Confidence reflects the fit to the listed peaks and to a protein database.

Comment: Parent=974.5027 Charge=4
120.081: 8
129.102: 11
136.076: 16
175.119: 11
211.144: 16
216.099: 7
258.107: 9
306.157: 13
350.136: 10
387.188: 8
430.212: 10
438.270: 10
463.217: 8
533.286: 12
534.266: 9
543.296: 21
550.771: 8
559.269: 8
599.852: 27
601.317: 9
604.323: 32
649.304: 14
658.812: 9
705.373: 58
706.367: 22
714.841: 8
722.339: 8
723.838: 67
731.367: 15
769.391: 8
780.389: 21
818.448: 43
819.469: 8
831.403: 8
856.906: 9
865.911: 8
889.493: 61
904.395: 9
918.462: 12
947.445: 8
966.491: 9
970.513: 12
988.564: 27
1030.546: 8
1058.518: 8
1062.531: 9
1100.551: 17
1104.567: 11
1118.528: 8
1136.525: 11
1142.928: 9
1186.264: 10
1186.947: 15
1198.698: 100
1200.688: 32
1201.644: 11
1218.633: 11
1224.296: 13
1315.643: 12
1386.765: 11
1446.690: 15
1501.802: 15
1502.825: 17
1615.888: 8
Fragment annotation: y1 +R 175.119, y2 +M 306.157, y4 +QV 533.286, y5 +A 604.323, y6 +T 705.373, y7 +I 818.448, y8 +A 889.493, y9 +V 988.564, y11 +PL 1198.698, y11²⁺ 599.852, y13 +ST 1386.765, y14 +D 1501.802, b4 430.212, b5 +I 543.296, b7 +ST 731.367, b12 1100.551, b14 +TN 1315.643, a2 129.102, internal-PL 211.144, internal-TN 216.099, internal-ADA 258.107, internal-DAY 350.136, internal-SIAD 387.188, internal-DAYL 463.217, imm. Y 136.076
Possible identities:
  VGVC(pam)ISTSGPGATNMITSIADAYLDSTPLVAITAQVMR [0.35]
Measured neutral mass: 3893.982 Da

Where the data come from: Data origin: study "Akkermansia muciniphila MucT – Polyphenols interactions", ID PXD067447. organism=Akkermansia muciniphila ATCC BAA-835. Enzyme used for proteolysis: trypsin. MS instrument: Orbitrap Exploris 480 | fragmentation: HCD.